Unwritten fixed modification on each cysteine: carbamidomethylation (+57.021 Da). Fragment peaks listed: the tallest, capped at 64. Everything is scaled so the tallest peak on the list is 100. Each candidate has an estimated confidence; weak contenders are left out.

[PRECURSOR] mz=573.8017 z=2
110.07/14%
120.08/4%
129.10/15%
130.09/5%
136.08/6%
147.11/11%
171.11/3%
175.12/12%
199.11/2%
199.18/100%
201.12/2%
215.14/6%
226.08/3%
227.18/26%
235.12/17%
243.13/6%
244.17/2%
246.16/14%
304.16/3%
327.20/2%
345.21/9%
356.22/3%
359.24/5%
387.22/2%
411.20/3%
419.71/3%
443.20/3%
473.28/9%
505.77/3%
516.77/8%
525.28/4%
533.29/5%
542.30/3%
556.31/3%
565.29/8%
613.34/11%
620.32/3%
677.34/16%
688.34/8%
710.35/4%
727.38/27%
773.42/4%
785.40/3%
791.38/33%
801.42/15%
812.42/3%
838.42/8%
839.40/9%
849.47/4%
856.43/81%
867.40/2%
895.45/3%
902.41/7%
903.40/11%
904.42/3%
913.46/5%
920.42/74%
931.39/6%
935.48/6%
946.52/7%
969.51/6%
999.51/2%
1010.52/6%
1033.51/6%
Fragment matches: 175.12 [y1] | 246.16 [y2] | 359.24 [y3] | 473.28 [y4] | 620.32 [y5] | 677.34 [y6] | 791.38 [y7] | 920.42 [y8] | 1033.51 [y9] | 227.18 [b2] | 356.22 [b3] | 613.34 [y6-CH4SO] | 727.38 [y7-CH4SO] | 856.43 [y8-CH4SO] | 902.41 [y8-H2O] | 903.40 [y8-NH3] | 969.51 [y9-CH4SO] | 199.18 [a2] | 565.29 [precursor-NH3++] | 215.14 [int. IE-CO] | 243.13 [int. IE]
Candidate: LIENGM(+15.99)NIAR
Reliability: 0.99
Modified residues: oxidation on M6; Molecular formula: C47H83N15O16S; Monoisotopic mass: 1145.5863 Da; Precursor mass error: +2.2 ppm; Explained intensity: 67%; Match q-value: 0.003; Neutral mass: 1145.589 Da; Termini: one end was not made by the enzyme

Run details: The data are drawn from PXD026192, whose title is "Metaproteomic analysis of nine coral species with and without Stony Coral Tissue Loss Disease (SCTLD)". Conditions of this sample: organism: Meandrina meandrites; material: coral nubbin (tissue with skeleton). The proteins had been digested by trypsin. Data acquired on Orbitrap Fusion Lumos.